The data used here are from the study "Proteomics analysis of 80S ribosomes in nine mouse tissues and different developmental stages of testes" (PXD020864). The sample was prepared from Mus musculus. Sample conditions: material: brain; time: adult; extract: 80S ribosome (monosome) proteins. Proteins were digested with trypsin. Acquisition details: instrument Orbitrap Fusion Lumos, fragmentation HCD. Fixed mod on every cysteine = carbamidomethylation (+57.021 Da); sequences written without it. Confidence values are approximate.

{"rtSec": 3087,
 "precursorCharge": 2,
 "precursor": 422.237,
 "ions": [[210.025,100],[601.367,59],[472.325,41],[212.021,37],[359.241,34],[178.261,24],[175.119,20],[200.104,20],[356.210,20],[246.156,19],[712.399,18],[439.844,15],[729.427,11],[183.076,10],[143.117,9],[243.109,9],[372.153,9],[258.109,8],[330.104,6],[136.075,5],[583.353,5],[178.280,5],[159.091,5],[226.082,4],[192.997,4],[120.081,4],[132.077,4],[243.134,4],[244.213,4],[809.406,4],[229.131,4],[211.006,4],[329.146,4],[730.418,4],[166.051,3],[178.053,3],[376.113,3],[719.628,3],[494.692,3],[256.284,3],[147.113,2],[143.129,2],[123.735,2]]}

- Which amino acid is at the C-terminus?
  Arginine [R].

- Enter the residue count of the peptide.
  A total of 7 residues.

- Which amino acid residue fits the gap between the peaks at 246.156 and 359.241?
  Spacing 113.085 -> leucine or isoleucine (L/I), residue mass 113.084.

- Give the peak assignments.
  y1 175.119
b2-NH3 226.082
y2-NH3 229.131
b2 243.109
int. EL 243.134
y2 246.156
int. QE 258.109
y6-H2O++ 356.210
y3 359.241
b3 372.153
y4 472.325
y5-H2O 583.353
y5 601.367
y6-NH3 712.399
y6 729.427

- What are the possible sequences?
  NQELLAR
Estimated probability: 99%